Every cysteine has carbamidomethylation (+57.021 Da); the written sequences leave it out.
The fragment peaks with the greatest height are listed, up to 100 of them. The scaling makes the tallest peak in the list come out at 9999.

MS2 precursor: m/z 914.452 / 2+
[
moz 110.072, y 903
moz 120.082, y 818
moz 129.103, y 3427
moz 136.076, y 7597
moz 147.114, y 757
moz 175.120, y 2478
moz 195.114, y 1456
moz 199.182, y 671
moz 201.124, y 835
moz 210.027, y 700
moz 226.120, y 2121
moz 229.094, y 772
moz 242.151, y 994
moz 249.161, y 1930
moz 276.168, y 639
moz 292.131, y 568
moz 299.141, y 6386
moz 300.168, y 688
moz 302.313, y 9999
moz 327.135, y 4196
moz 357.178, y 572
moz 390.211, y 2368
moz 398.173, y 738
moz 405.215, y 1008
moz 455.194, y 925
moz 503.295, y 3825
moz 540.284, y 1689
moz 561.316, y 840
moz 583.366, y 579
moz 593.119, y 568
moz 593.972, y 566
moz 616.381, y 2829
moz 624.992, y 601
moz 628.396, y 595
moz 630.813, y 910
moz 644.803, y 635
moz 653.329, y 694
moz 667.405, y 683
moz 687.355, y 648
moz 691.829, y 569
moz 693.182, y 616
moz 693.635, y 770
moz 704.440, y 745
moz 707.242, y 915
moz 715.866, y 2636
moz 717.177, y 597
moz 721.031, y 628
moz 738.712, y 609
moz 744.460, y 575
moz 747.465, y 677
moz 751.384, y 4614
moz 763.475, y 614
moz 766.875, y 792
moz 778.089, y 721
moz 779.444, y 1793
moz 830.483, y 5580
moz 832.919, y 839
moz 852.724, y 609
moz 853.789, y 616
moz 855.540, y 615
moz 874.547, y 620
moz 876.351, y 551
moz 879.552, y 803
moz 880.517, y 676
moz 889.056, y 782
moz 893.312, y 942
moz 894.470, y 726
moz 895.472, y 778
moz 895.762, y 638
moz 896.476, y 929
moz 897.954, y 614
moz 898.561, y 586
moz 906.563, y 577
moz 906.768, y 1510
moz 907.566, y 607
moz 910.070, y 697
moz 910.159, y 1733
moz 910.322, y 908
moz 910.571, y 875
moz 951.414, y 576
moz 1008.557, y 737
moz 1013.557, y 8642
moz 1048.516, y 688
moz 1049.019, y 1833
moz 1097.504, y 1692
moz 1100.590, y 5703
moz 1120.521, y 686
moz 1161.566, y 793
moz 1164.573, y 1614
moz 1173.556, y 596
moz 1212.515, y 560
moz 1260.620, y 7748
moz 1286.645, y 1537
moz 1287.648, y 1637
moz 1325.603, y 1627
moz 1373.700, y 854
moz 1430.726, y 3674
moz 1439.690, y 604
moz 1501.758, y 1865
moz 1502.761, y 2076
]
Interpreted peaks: 175.120 [y_1], 276.168 [y_2], 390.211 [y_3], 503.295 [y_4], 616.381 [y_5], 779.444 [y_6], 1013.557 [y_8], 1100.590 [y_9], 1260.620 [y_10], 630.813 [y_10++], 1373.700 [y_11], 687.355 [y_11++], 1430.726 [y_12], 715.866 [y_12++], 1501.758 [y_13], 751.384 [y_13++], 832.919 [y_14++], 327.135 [b_2], 398.173 [b_3], 455.194 [b_4], 1212.515 [b_10], 1325.603 [b_11], 299.141 [a_2], 242.151 [int AGL], 292.131 [int YAG], 405.215 [int YAGL], 110.072 [H immonium], 136.076 [Y immonium], 1502.761 [y_13 isotope]
Suggested sequence: YYAGLCSPHYILNTR
Confidence: 99%
PTMs: only the fixed ones; Molecular formula: C83H122N22O23S; Monoisotopic mass: 1826.8774 Da; Protein match: Complement component C8 beta chain (C8B, F1N102); Protein positions: 195-209; Residues the ladder does not order: P8-H9

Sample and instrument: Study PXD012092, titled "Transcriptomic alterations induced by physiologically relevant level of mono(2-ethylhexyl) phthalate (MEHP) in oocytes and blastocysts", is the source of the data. The sample was prepared from Bos taurus. Experimental condition: material: in vitro matured oocytes (pool of 200). Digestion: trypsin. Note that the instrument was Q Exactive.